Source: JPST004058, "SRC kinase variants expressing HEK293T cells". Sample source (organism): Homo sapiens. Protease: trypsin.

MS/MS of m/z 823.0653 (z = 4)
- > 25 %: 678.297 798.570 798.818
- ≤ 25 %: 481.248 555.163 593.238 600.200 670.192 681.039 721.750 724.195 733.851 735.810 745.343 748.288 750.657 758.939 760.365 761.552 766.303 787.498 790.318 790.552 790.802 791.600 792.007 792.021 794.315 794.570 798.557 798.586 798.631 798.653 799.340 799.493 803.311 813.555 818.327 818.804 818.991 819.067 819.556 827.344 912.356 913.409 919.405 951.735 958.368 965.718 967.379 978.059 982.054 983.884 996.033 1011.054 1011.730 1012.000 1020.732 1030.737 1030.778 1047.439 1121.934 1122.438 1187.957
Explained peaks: no assignments
Peptide call: unidentified